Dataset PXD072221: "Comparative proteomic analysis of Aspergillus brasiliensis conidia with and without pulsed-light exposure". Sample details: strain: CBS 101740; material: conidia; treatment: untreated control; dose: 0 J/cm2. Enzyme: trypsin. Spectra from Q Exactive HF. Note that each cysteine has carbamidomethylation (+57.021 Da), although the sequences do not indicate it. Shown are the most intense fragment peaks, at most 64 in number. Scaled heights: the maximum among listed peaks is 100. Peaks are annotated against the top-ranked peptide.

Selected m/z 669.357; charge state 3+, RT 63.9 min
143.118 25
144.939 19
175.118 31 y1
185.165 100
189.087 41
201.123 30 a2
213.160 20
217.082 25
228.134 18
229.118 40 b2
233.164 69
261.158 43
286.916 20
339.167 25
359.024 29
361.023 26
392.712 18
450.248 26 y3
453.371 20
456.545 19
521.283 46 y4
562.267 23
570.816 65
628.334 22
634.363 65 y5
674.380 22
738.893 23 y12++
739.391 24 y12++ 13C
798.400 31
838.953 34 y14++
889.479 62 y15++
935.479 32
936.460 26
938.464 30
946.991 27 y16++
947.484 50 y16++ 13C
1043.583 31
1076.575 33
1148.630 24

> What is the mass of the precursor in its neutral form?
2005.049 Da, where the mass equals 3 times (m/z − 1.00728).

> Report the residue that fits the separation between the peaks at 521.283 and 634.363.
The residue mass of leucine or isoleucine (L/I) is 113.084, which matches the gap of 113.080.

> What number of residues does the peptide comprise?
Peptide length = 17 residues.

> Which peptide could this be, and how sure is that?
1. LDTTVIRDEDTIIAFQR, 99%

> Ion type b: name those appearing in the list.
b2.

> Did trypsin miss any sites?
The chain stayed uncut after R7, which makes 1.

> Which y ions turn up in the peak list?
y1, y3, y4, y5, y12, y14, y15 and y16.